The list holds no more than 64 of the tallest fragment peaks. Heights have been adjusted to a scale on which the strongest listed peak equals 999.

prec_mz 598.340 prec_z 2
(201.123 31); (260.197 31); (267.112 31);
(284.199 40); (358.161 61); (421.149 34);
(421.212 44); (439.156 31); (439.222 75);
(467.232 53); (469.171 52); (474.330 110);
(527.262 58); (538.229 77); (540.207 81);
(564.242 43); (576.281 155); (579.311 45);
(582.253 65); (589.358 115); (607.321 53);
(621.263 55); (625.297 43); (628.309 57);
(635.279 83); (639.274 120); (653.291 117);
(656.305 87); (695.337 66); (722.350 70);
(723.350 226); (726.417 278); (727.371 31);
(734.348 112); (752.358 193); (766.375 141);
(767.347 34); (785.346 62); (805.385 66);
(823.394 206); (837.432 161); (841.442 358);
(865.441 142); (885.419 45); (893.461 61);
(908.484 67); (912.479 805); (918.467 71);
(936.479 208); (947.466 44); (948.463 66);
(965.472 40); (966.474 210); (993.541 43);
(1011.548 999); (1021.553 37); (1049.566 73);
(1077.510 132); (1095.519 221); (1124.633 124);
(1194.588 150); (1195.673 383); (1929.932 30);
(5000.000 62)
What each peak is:
260.197	y2 +LK
474.330	y4 +TL
589.358	y5 +D
726.417	y6 +H
841.442	y7 +D
912.479	y8 +A
1011.548	y9 +V
1124.633	y10 +I
284.199	b3 +AIV
607.321	b6 +ADH
722.350	b7 +D
823.394	b8 +T
936.479	b9 +L
1049.566	b10 +L
993.541	y9-18
805.385	b8-18
918.467	b9-18
908.484	a9
1195.673	prec
439.156	internal ADHD
469.171	internal DHDT
Putative IDs:
  AIVADHDTLLK, probability 99%
Modified residues: none
Elemental formula: C53H90N14O17
Explained intensity: 53%
Bonds covered: 10 of 10
Order taken from the database: none
Looks chimeric with: VEELFHEYK/2 at m/z 597.30, with b3 358.161, y3 439.222, y4 576.281, y5 723.350, y7 965.472

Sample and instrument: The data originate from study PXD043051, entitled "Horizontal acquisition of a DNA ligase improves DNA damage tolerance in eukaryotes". Source organism: Adineta vaga. Sample details: material: whole animal soluble protein extract. The proteins had been digested by trypsin. Which instrument? timsTOF Pro.